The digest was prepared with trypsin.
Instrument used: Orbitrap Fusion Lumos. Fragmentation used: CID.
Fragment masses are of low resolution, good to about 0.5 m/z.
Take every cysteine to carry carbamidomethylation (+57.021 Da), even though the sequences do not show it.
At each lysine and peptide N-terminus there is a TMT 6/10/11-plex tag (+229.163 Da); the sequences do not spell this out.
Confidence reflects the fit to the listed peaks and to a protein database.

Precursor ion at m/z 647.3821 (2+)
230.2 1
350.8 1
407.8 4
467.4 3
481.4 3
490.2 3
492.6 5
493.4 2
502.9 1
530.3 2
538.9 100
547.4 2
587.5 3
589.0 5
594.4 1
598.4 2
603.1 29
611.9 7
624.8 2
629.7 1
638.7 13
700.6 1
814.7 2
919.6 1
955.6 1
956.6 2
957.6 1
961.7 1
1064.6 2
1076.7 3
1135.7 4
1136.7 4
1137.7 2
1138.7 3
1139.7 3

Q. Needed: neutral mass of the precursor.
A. 1292.750 Da, from (m/z − 1.00728) × 2.

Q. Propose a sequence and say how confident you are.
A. KLNFDQA - 0.99

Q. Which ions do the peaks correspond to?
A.
b4++	481.4
b5++	538.9
b1	587.5
b6++	603.1
parent-H2O++	638.7
b4	961.7
b5	1076.7

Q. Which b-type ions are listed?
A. b1, b4, b5 and b6.

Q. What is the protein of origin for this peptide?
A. BPTF-associated chromatin complex component 1 (BACC1, Q8IXM2), residues 166 to 172.

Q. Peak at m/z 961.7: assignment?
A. For m/z 961.7, the assignment is b4: the first 4 residues (KLNF), charge 1+.

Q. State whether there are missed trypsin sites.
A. Cleavage did not occur after K1; the total is 1.